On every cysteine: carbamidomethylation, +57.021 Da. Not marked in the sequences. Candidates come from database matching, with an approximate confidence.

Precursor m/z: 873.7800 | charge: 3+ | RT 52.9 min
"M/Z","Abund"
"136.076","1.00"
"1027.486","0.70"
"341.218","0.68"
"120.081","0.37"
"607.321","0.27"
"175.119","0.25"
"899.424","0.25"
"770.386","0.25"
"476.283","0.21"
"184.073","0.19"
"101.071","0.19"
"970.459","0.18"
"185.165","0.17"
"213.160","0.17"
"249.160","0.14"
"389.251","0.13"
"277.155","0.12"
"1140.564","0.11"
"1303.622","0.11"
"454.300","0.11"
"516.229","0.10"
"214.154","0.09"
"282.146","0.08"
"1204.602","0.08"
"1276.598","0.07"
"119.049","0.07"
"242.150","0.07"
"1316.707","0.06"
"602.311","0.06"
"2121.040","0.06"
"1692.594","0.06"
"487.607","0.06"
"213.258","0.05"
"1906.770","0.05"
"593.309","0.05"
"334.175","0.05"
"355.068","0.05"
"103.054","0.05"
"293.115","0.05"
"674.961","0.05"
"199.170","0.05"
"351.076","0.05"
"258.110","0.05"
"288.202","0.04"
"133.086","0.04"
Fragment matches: 175.12 is y1 | 288.20 is y2 | 389.25 is y3 | 476.28 is y4 | 607.32 is y5 | 770.39 is y6 | 899.42 is y7 | 970.46 is y8 | 1027.49 is y9 | 1140.56 is y10 | 1303.62 is y11 | 213.16 is b2 | 341.22 is b3 | 454.30 is b4 | 1316.71 is b12 | 185.17 is a2 | 214.15 is internal QL-CO | 242.15 is internal QL | 249.16 is internal LY-CO | 258.11 is internal GAE | 277.16 is internal LY | 293.12 is internal EY | 334.18 is internal YLG | 516.23 is internal PTTTD | 101.07 is imm Q | 120.08 is imm F | 136.08 is imm Y
Match: LVQLPTTTDSFLYLGAEYMSTIR (firm)
Modifications: none
Calculated monoisotopic mass: 2618.3302 Da
Intensity explained: 83%
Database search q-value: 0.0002
Neutral mass: 2618.318 Da

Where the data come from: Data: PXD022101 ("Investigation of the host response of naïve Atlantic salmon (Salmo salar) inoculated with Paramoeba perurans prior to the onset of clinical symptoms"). The sample material stems from Salmo salar. Sample conditions: material: blood serum. The protein sample was treated with trypsin for digestion. The peptide ions were fragmented by HCD; the mass spectrometer was Q Exactive.